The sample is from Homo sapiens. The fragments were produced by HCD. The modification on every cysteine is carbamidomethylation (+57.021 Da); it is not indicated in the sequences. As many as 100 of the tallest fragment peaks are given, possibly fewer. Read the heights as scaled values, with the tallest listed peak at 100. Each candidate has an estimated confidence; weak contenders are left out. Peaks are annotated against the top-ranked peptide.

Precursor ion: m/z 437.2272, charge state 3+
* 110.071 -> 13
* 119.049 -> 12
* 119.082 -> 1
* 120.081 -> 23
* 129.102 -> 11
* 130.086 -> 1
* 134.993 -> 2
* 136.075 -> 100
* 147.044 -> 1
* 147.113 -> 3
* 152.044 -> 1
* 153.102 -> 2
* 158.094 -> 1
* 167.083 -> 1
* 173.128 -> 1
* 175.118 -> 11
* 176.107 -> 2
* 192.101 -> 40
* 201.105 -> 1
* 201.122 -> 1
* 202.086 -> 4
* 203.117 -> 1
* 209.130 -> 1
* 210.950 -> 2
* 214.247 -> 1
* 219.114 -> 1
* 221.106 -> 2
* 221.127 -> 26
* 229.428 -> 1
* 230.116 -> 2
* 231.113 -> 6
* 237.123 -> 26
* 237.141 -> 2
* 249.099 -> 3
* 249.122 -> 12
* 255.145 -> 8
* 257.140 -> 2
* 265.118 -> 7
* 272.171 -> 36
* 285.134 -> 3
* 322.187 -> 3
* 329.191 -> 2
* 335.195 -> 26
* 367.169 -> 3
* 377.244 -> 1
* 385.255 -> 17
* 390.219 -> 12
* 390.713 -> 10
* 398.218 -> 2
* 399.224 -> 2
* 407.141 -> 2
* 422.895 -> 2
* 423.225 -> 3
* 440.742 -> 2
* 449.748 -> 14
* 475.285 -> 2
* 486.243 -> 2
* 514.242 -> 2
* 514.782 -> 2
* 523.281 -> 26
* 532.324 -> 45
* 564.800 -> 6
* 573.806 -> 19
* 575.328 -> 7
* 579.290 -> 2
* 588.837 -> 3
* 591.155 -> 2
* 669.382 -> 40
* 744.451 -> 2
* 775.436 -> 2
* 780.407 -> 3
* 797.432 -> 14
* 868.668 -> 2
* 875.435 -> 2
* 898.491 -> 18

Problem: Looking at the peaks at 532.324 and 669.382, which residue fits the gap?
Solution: The gap equals 137.058 and corresponds to histidine (H), which has a residue mass of 137.059.

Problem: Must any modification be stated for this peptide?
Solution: Modifications to report: none.

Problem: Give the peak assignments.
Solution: y1 +R = 175.118 | y2 +P = 272.171 | y3 +I = 385.255 | y4 +F = 532.324 | y5 +H = 669.382 | y5++ = 335.195 | y6++ +Q = 399.224 | y7 +T = 898.491 | y7++ = 449.748 | y8++ +F = 523.281 | y9++ +T = 573.806 | b2 +YT = 265.118 | y1-NH3 = 158.094 | y2-NH3 = 255.145 | y6-NH3 = 780.407 | y6-NH3++ = 390.713 | y7-H2O++ = 440.742 | y9-H2O++ = 564.800 | a2 = 237.123 | int TF-CO = 221.127 | int TF-H2O = 231.113 | int TF = 249.122 | int HF-CO = 257.140 | int HF = 285.134 | int TQH = 367.169 | int HFI = 398.218 | int FTQH = 514.242 | imm(H) = 110.071 | imm(F) = 120.081 | imm(Y) = 136.075

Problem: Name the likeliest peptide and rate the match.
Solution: YTFTQHFIPR [firm, 99%]